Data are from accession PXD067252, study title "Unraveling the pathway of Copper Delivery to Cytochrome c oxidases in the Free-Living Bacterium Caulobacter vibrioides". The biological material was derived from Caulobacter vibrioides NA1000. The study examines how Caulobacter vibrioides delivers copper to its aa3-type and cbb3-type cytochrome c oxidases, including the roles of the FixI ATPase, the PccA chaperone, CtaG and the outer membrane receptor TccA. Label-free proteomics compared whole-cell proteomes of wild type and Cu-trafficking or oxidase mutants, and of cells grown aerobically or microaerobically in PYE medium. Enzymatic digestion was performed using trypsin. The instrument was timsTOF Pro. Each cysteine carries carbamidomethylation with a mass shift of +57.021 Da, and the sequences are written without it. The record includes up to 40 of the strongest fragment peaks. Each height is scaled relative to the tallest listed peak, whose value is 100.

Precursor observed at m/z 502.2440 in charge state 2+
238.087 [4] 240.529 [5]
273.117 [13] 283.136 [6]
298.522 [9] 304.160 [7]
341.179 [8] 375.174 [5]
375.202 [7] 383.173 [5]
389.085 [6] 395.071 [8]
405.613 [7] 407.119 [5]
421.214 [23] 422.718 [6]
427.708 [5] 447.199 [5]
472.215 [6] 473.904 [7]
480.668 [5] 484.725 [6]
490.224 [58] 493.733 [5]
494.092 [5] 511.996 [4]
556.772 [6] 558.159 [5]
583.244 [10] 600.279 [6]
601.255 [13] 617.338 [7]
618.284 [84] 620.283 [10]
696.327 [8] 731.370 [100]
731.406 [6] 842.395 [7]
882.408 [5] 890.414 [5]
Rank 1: SGQLQDAER
Reliability: 99%
Elemental formula: C39H66N14O17
Theoretical neutral mass: 1002.4730 Da
Precursor error: +0.4 ppm
Cleavages seen: 5 of 8
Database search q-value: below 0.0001
Source protein: protein O-GlcNAc transferase (CCNA_00118, A0A0H3C4I9)
Neutral mass: 1002.473 Da
Labelled peaks: 304.160 (y2) | 375.202 (y3) | 490.224 (y4) | 618.284 (y5) | 731.370 (y6) | 273.117 (b3) | 472.215 (y4-H2O) | 600.279 (y5-H2O) | 601.255 (y5-NH3) | 842.395 (y7-NH3) | 421.214 (y7-H2O^2) | 493.733 (parent-NH3^2)